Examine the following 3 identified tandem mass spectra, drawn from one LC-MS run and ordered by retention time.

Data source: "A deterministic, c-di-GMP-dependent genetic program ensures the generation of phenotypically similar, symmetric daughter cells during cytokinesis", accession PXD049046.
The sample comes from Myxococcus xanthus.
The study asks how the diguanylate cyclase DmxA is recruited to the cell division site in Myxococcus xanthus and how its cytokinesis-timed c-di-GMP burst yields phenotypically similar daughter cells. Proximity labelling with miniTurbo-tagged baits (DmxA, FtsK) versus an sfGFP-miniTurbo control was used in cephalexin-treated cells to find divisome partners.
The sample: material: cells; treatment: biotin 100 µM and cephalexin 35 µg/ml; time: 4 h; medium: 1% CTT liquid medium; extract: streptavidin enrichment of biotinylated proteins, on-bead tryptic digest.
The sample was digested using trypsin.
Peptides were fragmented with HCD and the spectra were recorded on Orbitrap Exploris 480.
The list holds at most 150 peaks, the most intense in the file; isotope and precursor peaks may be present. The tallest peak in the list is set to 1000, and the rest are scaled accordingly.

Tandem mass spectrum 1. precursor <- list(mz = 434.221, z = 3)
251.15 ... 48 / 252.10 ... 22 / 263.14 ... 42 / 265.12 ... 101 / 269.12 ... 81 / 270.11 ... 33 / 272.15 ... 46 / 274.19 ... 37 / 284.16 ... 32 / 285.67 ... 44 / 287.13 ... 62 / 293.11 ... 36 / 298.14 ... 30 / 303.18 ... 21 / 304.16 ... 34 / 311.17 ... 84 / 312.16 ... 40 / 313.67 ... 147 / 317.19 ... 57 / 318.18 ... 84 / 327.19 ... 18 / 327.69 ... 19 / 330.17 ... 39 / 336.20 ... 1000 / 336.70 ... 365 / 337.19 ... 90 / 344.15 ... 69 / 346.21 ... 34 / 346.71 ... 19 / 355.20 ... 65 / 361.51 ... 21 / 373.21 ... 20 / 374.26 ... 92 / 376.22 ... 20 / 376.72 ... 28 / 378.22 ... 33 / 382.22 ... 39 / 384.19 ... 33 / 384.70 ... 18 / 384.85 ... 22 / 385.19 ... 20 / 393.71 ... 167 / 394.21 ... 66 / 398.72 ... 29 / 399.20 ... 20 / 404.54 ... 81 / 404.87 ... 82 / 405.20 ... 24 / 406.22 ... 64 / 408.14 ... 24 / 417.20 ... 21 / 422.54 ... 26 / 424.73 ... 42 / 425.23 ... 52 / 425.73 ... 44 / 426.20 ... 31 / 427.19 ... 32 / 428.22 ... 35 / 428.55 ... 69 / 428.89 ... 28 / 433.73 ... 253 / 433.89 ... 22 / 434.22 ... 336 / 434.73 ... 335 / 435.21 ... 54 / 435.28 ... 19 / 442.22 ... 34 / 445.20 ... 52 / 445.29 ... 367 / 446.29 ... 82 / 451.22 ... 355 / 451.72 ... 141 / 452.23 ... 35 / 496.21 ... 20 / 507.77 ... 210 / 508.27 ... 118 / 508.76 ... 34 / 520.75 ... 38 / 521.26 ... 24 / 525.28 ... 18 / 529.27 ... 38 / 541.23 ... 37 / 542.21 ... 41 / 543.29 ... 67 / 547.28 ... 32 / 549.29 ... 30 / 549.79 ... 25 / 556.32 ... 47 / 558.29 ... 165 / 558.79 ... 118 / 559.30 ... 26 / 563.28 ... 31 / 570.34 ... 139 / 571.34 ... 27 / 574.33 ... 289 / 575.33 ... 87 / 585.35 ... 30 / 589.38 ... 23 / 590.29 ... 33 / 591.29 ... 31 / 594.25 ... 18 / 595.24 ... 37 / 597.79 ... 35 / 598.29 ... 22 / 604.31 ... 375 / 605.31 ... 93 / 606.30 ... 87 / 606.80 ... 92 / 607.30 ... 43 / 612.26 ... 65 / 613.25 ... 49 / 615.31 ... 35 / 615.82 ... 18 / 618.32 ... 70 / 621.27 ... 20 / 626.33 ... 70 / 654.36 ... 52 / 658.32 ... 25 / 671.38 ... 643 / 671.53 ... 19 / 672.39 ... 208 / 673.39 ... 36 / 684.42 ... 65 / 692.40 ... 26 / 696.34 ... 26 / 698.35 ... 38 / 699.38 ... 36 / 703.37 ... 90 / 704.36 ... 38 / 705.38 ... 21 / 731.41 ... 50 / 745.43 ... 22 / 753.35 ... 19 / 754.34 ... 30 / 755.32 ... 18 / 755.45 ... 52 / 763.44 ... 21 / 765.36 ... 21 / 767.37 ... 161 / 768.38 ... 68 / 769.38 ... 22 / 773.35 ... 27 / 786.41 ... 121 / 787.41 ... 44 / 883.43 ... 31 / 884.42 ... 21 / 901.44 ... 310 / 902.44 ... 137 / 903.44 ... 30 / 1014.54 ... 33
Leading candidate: ANTLDDPEAARK
Confidence: 99%
Order not shown by the fragments: A9-K12
Ion assignments: b3-H2O = 269.12; b3-NH3 = 270.11; b3 = 287.13; internal PEA = 298.14; y6-H2O^2 = 327.19; y6-NH3^2 = 327.69; internal TLD = 330.17; y6^2 = 336.20; y6^2 13C = 336.70; internal LDD = 344.15; y7-H2O^2 = 384.70; y7^2 = 393.71; y7^2 13C = 394.21; p-H2O^3 = 428.22; p-NH3^3 = 428.55; p^3 = 434.22; y8-H2O^2 = 442.22; internal TLDD = 445.20; y4 = 445.29; y4 13C = 446.29; y8^2 = 451.22; y8^2 13C = 451.72; y8^2 13C2 = 452.23; y9^2 = 507.77; y9^2 13C = 508.27; y9^2 13C2 = 508.76; internal PEAAR = 525.28; y10-H2O^2 = 549.29; y10-H2O^2 13C = 549.79; y5-H2O = 556.32; y10^2 = 558.29; y10^2 13C = 558.79; y10^2 13C2 = 559.30; y5 = 574.33; y5 13C = 575.33; y11-H2O^2 = 606.30; y11-NH3^2 = 606.80; y11-NH3^2 13C = 607.30; b6-H2O = 612.26; b6-NH3 = 613.25; y11^2 = 615.31; y6-NH3 = 654.36; y6 = 671.38; y6 13C = 672.39; y6 13C2 = 673.39; y7 = 786.41; y7 13C = 787.41; y8-H2O = 883.43; y8-NH3 = 884.42; y8 = 901.44; y8 13C = 902.44; y8 13C2 = 903.44

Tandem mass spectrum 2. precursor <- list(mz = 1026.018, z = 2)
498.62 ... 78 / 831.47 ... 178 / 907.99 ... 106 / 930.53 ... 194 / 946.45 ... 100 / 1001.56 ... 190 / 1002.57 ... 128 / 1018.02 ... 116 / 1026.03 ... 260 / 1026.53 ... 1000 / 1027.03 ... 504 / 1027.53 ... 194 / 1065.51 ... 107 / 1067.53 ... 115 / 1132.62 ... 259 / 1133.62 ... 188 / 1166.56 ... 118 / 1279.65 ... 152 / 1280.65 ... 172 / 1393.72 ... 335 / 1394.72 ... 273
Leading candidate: DLTDNVNFMAVNLTTQVR
Confidence: 90%
Order not shown by the fragments: D1-V6, N7-F8, N12-R18
Ion assignments: y7 = 831.47; y8 = 930.53; y9 = 1001.56; y9 13C = 1002.57; y10 = 1132.62; y10 13C = 1133.62; y12 = 1393.72; y12 13C = 1394.72

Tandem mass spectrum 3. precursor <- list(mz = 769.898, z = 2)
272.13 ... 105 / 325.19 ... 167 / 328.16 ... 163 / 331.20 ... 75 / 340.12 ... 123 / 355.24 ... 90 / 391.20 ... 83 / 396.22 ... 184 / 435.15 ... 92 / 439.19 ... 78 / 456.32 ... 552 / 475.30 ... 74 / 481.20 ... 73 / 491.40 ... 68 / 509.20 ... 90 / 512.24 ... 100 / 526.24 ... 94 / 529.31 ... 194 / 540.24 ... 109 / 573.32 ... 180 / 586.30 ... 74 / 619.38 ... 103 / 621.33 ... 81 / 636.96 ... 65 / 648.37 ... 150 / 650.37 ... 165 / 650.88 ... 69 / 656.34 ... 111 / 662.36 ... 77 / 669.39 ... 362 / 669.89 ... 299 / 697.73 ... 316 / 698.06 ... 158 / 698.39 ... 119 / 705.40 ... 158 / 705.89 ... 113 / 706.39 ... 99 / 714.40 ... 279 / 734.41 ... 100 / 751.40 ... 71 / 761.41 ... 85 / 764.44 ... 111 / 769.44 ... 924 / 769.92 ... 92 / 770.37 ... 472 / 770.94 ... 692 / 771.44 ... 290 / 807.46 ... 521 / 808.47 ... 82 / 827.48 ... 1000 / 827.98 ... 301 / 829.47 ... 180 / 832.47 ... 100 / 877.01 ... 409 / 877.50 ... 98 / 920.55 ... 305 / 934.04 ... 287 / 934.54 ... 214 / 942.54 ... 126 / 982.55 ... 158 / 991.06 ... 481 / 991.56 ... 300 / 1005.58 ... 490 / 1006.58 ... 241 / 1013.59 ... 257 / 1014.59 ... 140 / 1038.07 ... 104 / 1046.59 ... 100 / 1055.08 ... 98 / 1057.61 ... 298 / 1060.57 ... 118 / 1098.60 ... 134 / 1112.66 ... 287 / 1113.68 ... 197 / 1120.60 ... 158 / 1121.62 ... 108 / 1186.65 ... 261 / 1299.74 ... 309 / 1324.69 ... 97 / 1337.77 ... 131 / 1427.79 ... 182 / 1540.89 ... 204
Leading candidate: VDGFDPLFFGISPK
Confidence: 90%
Order not shown by the fragments: V1-D2, P6-F8, F9-I11, S12-K14
Ion assignments: b3 = 272.13; y3 = 331.20; y6 = 648.37; y9 = 1005.58; y10 = 1120.60; y12 = 1324.69
Likely interfering peptide: LSQNNVLLQLEHISTYPLVK [z=3] - y4 = 456.32; y5 = 619.38; b6 = 656.34; y9 = 1057.61; y10 = 1186.65; y11 = 1299.74; y12 = 1427.79